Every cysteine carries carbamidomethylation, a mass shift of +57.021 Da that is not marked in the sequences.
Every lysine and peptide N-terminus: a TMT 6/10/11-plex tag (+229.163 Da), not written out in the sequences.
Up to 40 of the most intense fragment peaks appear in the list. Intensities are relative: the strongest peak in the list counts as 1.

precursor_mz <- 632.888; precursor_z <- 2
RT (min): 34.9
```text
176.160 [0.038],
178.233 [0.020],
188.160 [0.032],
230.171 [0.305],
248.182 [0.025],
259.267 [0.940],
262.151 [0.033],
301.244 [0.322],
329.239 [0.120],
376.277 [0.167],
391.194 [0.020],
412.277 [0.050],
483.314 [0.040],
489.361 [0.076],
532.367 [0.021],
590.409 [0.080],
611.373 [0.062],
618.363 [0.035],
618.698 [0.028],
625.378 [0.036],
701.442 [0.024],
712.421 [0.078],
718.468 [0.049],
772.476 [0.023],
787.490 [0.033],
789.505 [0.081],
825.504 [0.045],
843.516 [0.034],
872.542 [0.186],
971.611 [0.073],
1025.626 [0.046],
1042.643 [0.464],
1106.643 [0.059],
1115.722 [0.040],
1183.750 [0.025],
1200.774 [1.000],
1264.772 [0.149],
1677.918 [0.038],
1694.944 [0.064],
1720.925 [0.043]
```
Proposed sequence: VM[+15.9949]AQTIK (99%)
PTMs: oxidation on M2
Formula: C50[13C]8H103N11[15N]2O15S
Monoisotopic mass: 1263.7626 Da
Bonds covered: 6 of 6
Marked peaks: 230.171: tag ion, 301.244: a1, 329.239: b1, 376.277: y1, 412.277: b2-CH4SO, 483.314: b3-CH4SO, 489.361: y2, 590.409: y3, 611.373: b4-CH4SO, 701.442: y4-NH3, 712.421: b5-CH4SO, 718.468: y4, 772.476: y5-NH3, 789.505: y5, 825.504: b6-CH4SO, 872.542: y6-CH4SO, 1264.772: prec

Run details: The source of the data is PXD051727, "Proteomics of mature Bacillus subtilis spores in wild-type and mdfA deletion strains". The sample is from Bacillus subtilis PY79. Sample details: strain: PY79; material: mature spores; extract: high pH reversed-phase peptide fraction; fraction: 5. Digested with trypsin. MS instrument: Orbitrap Fusion.